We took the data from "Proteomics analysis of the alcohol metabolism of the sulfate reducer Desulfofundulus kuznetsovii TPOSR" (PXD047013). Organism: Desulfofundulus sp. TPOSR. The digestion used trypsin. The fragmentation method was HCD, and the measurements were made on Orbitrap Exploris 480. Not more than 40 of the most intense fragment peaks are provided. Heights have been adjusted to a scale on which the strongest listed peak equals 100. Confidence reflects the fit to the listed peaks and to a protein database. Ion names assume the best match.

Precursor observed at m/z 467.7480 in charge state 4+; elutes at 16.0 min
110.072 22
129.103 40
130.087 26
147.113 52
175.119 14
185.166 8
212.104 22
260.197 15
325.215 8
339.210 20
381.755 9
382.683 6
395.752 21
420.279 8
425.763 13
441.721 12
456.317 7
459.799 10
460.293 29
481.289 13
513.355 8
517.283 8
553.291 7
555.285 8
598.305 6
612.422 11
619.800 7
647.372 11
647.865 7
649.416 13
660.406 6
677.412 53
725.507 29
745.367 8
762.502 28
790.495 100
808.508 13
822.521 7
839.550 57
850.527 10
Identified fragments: y1 +R 175.119, y5 598.305, y6 +F 745.367, y7 2+ +H 441.721, y10 2+ +AGV 555.285, y11 2+ +E 619.800, b4 517.283, b10-H2O 2+ 553.291, immonium H 110.072
First choice: M(+15.99)KQLLEAGVHFGHQTR
Confidence: 0.90
Alternatives: -
PTMs: oxidation on M1
Monoisotopic mass: 1866.9523 Da
Intensity explained: 12%
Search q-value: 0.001
Neutral mass: 1866.963 Da
Order taken from the database: M1-L4, A7-V9, G12-T15